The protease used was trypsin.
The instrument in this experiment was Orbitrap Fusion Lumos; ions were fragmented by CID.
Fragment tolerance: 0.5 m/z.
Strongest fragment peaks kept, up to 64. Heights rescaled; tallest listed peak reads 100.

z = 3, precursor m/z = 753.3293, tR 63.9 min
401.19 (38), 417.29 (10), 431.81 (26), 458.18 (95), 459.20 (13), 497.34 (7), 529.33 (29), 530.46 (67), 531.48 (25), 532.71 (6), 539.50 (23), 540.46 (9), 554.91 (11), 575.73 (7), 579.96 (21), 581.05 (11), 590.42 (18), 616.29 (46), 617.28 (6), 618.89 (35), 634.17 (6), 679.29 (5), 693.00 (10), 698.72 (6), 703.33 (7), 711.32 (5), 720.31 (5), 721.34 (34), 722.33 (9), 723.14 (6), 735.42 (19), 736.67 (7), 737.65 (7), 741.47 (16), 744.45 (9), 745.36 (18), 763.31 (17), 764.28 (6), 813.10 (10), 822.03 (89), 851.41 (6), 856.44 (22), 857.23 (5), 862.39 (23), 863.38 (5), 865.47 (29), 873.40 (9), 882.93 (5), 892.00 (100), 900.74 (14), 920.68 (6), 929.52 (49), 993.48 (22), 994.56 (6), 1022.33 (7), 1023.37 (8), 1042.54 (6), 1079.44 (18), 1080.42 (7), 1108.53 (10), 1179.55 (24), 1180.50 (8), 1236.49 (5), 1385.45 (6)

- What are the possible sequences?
  [TMTpro]-EAEEVMDAGC[Methylthio]QESAGPER (confidence 99%)

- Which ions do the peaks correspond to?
  401.19 (y3) | 458.18 (y4) | 529.33 (y5) | 616.29 (y6) | 745.36 (y7) | 873.40 (y8) | 1022.33 (y9) | 1079.44 (y10) | 575.73 (y11(2+)) | 698.72 (y13(2+)) | 763.31 (b4) | 862.39 (b5) | 431.81 (b5(2+)) | 993.48 (b6) | 1108.53 (b7) | 554.91 (b7(2+)) | 1179.55 (b8) | 590.42 (b8(2+)) | 1236.49 (b9) | 618.89 (b9(2+)) | 1385.45 (b10) | 822.03 (b12(2+)) | 865.47 (b13(2+)) | 900.74 (b14(2+)) | 929.52 (b15(2+)) | 1042.54 (b17(2+)) | 892.00 (b14-18(2+)) | 735.42 (a4) | 813.10 (y15(2+) or b12-18(2+)) | 856.44 (b13-18(2+) or y8-17) | 459.20 (y4+i) | 617.28 (y6+i) | 764.28 (b4+i) | 863.38 (b5+i) | 994.56 (b6+i) | 1080.42 (y10+i) | 1180.50 (b8+i)